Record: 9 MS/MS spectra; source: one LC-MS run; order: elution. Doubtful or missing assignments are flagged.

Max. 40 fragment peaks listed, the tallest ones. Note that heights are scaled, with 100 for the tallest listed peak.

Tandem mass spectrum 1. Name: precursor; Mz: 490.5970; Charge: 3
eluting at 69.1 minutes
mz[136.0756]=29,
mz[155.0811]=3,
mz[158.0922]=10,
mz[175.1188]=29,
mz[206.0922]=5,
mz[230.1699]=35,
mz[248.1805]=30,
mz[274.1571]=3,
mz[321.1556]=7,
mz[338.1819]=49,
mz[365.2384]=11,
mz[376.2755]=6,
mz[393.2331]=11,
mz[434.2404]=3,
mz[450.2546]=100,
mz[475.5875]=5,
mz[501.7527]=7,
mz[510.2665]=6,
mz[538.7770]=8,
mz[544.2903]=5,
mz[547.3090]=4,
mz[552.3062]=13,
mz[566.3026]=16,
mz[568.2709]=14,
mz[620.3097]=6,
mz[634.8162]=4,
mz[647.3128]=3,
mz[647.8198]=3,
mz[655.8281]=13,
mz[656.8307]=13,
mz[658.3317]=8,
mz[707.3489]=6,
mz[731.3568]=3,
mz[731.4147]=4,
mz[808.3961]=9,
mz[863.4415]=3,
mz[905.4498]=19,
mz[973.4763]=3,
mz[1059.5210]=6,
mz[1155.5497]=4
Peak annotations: 175.1188 y1, 338.1819 y2, 568.2709 y4, 510.2665 y8²⁺, 538.7770 y9²⁺, 393.2331 b1, 450.2546 b2, 547.3090 b3, 566.3026 b8²⁺, 158.0922 y1-NH3, 321.1556 y2-NH3, 707.3489 y5-NH3, 808.3961 y6-NH3, 905.4498 y7-NH3, 501.7527 y8-NH3²⁺, 1059.5210 y9-NH3, 365.2384 a1, 155.0811 int GP, 136.0756 immonium Y, 230.1699 intact tag
Call: [+229.1629]-YGPPTRTEYR with an M+1 precursor (confidence 99%)
Molecular formula: C63[13C]4H102N17[15N]O19 | Bond coverage: 6 of 9 | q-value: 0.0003 | Species: Homo sapiens | Neutral mass: 1468.769 Da (M+1 peak) | Order taken from the database: P4-R6, T7-E8

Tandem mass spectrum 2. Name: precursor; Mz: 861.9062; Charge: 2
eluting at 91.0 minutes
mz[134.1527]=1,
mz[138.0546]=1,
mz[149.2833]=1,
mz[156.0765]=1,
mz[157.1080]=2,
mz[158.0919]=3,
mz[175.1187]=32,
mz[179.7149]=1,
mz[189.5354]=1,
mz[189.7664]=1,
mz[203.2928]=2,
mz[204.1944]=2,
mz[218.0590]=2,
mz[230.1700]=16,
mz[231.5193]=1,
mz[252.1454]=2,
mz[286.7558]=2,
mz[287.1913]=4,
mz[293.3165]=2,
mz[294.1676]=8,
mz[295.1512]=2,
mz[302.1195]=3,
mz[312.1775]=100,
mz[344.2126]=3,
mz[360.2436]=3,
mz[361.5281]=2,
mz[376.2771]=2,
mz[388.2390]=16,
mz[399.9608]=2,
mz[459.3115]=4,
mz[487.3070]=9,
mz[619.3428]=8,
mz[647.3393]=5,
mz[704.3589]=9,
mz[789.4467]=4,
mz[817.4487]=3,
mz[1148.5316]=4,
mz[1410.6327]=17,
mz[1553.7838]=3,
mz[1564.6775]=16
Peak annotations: 175.1187 y1, 312.1775 y2, 287.1913 b1, 388.2390 b2, 487.3070 b3, 647.3393 b4, 704.3589 b5, 817.4487 b6, 1148.5316 b9, 1410.6327 b11, 157.1080 y1-H2O, 158.0919 y1-NH3, 294.1676 y2-H2O, 295.1512 y2-NH3, 360.2436 a2, 459.3115 a3, 619.3428 a4, 789.4467 a6, 218.0590 int C[+57.0215]G, 230.1700 intact tag
Call: [+229.1629]-GTVC[+57.0215]GLC[+57.0215]GNFDHR with an M+1 precursor (confidence 99%)
Molecular formula: C68[13C]4H113N22[15N]O22S2 | Bond coverage: 9 of 12 | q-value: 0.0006 | Species: Homo sapiens | Neutral mass: 1721.798 Da (M+1 peak) | Order taken from the database: C7-N9, F10-D11

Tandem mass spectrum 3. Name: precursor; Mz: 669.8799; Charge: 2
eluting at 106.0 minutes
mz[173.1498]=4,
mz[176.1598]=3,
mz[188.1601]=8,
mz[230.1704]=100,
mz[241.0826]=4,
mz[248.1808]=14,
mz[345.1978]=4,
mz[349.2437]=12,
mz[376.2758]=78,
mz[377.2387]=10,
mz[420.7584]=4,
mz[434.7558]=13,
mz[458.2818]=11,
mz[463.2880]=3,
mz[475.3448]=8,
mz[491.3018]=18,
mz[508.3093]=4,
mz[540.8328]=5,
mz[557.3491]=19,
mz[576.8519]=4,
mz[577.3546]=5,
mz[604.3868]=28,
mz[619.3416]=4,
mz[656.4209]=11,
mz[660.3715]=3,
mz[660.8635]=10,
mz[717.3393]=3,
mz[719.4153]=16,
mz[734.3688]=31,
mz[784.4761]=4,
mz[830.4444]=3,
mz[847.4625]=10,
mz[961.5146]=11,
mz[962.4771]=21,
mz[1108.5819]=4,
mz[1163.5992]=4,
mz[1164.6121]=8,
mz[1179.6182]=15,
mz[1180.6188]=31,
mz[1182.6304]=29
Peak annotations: 376.2758 y1, 491.3018 y2, 604.3868 y3, 719.4153 y4, 961.5146 y6, 377.2387 b1, 619.3416 b3, 734.3688 b4, 962.4771 b6, 830.4444 y5-NH3, 717.3393 b4-NH3, 349.2437 a1, 463.2880 a2, 660.3715 precursor-H2O²⁺, 660.8635 precursor-NH3²⁺, 230.1704 intact tag
Call: [+229.1629]-FNQDLDK[+229.1629] with an M+1 precursor (confidence 99%)
Molecular formula: C54[13C]8H98N12[15N]2O18 | Bond coverage: 5 of 6 | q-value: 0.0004 | Species: Homo sapiens | Neutral mass: 1337.745 Da (M+1 peak) | Order taken from the database: N2-Q3

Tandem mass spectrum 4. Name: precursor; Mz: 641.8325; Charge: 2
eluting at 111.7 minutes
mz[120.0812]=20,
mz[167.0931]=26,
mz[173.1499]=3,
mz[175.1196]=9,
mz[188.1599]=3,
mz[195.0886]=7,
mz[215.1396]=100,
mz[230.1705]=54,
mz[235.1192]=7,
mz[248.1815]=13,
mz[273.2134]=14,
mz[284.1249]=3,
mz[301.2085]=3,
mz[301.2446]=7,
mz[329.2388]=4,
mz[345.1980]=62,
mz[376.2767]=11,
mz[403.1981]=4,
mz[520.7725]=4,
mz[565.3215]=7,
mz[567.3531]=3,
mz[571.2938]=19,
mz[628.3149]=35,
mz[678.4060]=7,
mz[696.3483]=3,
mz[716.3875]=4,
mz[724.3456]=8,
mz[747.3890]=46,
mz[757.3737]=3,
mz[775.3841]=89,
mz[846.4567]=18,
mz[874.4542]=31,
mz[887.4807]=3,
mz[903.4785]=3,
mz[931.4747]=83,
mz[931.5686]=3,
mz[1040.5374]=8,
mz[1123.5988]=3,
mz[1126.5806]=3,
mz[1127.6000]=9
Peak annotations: 215.1396 y2, 345.1980 b1, 571.2938 b3, 628.3149 b4, 775.3841 b5, 874.4542 b6, 931.4747 b7, 757.3737 b5-H2O, 747.3890 a5, 846.4567 a6, 903.4785 a7, 167.0931 int GH-CO, 195.0886 int GH, 235.1192 int HP, 284.1249 int PEG, 120.0812 immonium F, 230.1705 intact tag
Call: [+229.1629]-DPEGFVGHPV (confidence 99%)
Molecular formula: C56[13C]4H88N13[15N]O17 | Bond coverage: 7 of 9 | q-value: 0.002 | Species: Homo sapiens | Neutral mass: 1281.650 Da | Termini: one end was not made by the enzyme | Order taken from the database: P2-E3, P9-V10

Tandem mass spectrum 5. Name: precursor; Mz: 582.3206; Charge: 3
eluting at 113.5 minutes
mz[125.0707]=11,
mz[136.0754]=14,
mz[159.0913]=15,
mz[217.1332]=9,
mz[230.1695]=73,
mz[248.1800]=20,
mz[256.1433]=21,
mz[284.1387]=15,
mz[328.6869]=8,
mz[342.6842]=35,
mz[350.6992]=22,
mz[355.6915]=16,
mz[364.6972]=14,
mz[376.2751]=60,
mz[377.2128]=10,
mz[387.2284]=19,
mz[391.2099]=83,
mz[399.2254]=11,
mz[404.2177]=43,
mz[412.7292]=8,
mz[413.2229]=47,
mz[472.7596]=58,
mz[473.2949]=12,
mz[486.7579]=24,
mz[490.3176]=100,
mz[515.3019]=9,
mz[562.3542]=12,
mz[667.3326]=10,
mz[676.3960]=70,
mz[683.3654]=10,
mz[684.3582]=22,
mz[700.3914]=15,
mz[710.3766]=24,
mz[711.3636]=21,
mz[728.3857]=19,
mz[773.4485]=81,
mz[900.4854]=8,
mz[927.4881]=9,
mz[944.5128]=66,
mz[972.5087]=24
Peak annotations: 376.2751 y1, 490.3176 y2, 676.3960 y3, 773.4485 y4, 387.2284 y4²⁺, 728.3857 b5, 364.6972 b5²⁺, 413.2229 b6²⁺, 972.5087 b7, 486.7579 b7²⁺, 710.3766 b5-H2O, 711.3636 b5-NH3, 355.6915 b5-H2O²⁺, 404.2177 b6-H2O²⁺, 700.3914 a5, 944.5128 a7, 256.1433 int PW-CO, 284.1387 int PW, 159.0913 immonium W, 230.1695 intact tag
Call: [+229.1629]-RSD[-18.0106]GTPFPWNK[+229.1629] (confidence 40%); or [+229.1629]-RS[-18.0106]DGTPFPWNK[+229.1629] (confidence 40%); or [+229.1629]-RSDGT[-18.0106]PFPWNK[+229.1629] (confidence 5%)
Localization is not certain.
Species: Homo sapiens | Neutral mass: 1743.940 Da

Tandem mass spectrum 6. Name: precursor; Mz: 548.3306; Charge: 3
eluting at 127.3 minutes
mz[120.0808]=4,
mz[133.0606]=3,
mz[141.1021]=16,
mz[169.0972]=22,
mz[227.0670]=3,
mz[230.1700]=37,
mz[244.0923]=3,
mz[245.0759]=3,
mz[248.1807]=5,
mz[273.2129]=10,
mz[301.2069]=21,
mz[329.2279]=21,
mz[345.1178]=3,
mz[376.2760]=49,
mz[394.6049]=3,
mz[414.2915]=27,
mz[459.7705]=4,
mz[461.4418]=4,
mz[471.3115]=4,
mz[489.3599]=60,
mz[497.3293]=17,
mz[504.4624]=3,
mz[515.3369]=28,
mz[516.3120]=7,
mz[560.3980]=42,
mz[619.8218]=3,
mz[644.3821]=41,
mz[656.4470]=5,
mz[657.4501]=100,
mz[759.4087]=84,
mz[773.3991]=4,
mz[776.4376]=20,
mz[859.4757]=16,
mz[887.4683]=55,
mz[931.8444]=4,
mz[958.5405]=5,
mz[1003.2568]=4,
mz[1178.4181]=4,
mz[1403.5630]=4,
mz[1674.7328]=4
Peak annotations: 376.2760 y1, 489.3599 y2, 560.3980 y3, 657.4501 y4, 329.2279 y4²⁺, 301.2069 b1, 414.2915 b2, 515.3369 b3, 644.3821 b4, 759.4087 b5, 887.4683 b6, 497.3293 b3-H2O, 273.2129 a1, 859.4757 a6, 141.1021 int PA-CO, 169.0972 int PA, 227.0670 int ED-H2O, 244.0923 int DQ, 245.0759 int ED, 230.1700 intact tag
Call: [+229.1629]-ALTEDQVPALK[+229.1629] (confidence 99%)
Molecular formula: C68[13C]8H129N15[15N]2O22 | Bond coverage: 10 of 10 | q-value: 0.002 | Species: Homo sapiens | Neutral mass: 1641.970 Da | Termini: one end was not made by the enzyme | Order taken from the database: none

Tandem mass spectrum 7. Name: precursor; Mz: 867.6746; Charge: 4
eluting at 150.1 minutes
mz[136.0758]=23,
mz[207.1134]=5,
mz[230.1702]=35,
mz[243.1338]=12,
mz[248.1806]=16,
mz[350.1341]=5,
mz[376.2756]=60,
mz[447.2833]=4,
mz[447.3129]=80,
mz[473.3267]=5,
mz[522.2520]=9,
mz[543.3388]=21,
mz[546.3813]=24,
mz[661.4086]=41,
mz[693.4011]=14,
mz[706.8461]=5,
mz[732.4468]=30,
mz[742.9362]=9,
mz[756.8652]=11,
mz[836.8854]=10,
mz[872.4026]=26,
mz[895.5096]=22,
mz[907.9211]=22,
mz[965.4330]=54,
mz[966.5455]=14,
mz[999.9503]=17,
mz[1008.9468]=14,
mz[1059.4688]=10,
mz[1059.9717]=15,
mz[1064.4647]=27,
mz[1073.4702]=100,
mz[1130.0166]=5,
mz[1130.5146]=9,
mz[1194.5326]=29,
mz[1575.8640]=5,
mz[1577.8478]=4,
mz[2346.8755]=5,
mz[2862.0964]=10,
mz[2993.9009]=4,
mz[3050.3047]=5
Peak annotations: 376.2756 y1, 447.3129 y2, 546.3813 y3, 661.4086 y4, 732.4468 y5, 895.5096 y6, 966.5455 y7, 756.8652 b11²⁺, 836.8854 b12²⁺, 872.4026 b13²⁺, 907.9211 b14²⁺, 965.4330 b15²⁺, 1008.9468 b16²⁺, 1073.4702 b17²⁺, 1130.0166 b18²⁺, 1194.5326 b19²⁺, 999.9503 b16-H2O²⁺, 1064.4647 b17-H2O²⁺, 243.1338 int EI, 350.1341 int YAD, 136.0758 immonium Y, 230.1702 intact tag, 1130.5146 b18²⁺+i
Call: [+229.1629]-NAYARDEFTNTC[+57.0215]AADSEIELAYADVAK[+229.1629] with an M+1 precursor (confidence 99%)
Molecular formula: C144[13C]8H234N36[15N]2O52S | Bond coverage: 16 of 26 | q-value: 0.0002 | Species: Homo sapiens | Neutral mass: 3466.669 Da (M+1 peak) | Order taken from the database: N1-T11

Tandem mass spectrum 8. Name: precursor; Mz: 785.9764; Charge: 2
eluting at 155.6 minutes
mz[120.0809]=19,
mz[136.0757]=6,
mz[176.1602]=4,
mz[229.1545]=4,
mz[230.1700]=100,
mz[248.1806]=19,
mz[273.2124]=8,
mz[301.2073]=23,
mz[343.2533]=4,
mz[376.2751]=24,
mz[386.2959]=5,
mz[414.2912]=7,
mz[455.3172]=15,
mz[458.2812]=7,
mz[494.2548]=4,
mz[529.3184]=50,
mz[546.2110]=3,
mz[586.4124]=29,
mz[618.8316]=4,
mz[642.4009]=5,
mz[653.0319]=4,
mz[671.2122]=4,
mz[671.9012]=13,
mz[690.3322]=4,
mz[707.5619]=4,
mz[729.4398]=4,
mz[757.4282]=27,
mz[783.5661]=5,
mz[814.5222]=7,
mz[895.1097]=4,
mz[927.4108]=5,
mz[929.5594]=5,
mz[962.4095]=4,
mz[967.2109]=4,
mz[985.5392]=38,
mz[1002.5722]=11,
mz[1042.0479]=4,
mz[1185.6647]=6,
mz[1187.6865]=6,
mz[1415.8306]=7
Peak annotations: 229.1545 y2, 586.4124 y3, 814.5222 y5, 301.2073 b1, 414.2912 b2, 529.3184 b3, 642.4009 b4, 757.4282 b5, 985.5392 b7, 671.9012 b8²⁺, 273.2124 a1, 386.2959 a2, 455.3172 int K[+229.1629]P, 230.1700 intact tag
Call: [+229.1629]-ALDIDLDK[+229.1629]PL (confidence 99%)
Molecular formula: C66[13C]8H125N13[15N]2O21 | Bond coverage: 7 of 9 | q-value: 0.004 | Species: Homo sapiens | Neutral mass: 1569.938 Da | Termini: one end was not made by the enzyme | Order taken from the database: L6-D7, P9-L10

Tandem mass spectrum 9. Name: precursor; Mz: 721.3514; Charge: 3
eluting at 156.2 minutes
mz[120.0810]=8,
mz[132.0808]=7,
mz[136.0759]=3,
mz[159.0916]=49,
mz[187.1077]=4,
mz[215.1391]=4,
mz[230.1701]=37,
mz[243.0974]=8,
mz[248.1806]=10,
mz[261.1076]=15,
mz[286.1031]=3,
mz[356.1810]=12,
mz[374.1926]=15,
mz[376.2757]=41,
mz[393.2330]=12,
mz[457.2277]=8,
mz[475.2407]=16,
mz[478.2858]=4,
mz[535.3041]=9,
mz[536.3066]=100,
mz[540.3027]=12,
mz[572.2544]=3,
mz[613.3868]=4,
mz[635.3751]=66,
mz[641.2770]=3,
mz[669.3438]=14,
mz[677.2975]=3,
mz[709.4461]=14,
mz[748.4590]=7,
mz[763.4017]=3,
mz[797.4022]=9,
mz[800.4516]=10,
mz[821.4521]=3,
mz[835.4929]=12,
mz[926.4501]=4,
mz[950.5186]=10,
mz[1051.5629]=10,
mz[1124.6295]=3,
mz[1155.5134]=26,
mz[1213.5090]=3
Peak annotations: 376.2757 y1, 536.3066 y2, 635.3751 y3, 821.4521 y4, 393.2330 b1, 540.3027 b2, 669.3438 b3, 797.4022 b4, 926.4501 b5, 1155.5134 b7, 120.0810 immonium F, 136.0759 immonium Y, 159.0916 immonium W, 230.1701 intact tag
Call: [+229.1629]-YFEQENDWWVC[+57.0215]K[+229.1629] (confidence 99%)
Molecular formula: C95[13C]8H142N20[15N]2O27S | Bond coverage: 10 of 11 | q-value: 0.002 | Species: Homo sapiens | Neutral mass: 2161.032 Da | Termini: one end was not made by the enzyme | Order taken from the database: N6-D7

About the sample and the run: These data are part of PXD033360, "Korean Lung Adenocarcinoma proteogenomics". The sample derives from Homo sapiens. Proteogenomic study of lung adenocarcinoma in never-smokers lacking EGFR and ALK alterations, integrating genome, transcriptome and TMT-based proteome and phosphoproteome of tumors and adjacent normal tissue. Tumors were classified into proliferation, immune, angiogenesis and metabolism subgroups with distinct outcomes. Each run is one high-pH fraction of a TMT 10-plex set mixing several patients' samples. Experimental condition: material: lung tissue; clinical group: never-smoker lung adenocarcinoma without EGFR or ALK alteration; extract: tryptic peptides, high-pH reversed-phase fraction, global proteome; fraction: 12. Protein cleavage by trypsin. Spectra from Q Exactive, fragmentation method HCD.